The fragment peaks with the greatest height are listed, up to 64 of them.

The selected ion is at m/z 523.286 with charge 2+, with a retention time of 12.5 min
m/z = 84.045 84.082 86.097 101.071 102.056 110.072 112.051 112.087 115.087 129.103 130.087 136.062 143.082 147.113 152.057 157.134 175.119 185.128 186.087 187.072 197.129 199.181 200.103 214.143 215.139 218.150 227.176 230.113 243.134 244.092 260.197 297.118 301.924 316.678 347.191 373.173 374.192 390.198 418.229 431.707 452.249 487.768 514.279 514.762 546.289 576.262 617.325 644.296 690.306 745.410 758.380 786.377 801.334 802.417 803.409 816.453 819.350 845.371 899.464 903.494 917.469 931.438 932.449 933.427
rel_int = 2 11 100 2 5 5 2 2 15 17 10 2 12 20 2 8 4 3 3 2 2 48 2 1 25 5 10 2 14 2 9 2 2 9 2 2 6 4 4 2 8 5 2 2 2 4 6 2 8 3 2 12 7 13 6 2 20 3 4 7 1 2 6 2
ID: AASAAREELK
Assignment confidence: 99%
Calculated monoisotopic mass: 1044.5564 Da | Share of listed intensity explained: 57% | From protein: Lamin-B2 (LMNB2, Q03252) | Location: 299-308 | Precursor neutral mass: 1044.557 Da | Residues the ladder does not order: A5-E8
Peaks accounted for: 84.045 (imm E-18); 84.082 (imm K-17); 86.097 (imm L/I); 102.056 (imm E); 112.087 (imm R-17); 115.087 (a2); 129.103 (y1-18); 130.087 (y1-17); 143.082 (b2); 147.113 (y1); 215.139 (internal EL-28); 230.113 (b3); 243.134 (internal EL); 260.197 (y2); 452.249 (y8(2+)); 487.768 (y9(2+)); 514.279 (parent-18(2+)); 745.410 (y6); 758.380 (a8); 786.377 (b8); 816.453 (y7); 899.464 (b9); 903.494 (y8)

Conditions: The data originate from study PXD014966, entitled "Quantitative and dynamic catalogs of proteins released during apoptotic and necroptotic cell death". The biological source of the sample is Homo sapiens. The protein sample was treated with trypsin for digestion. Fragmentation mode: HCD.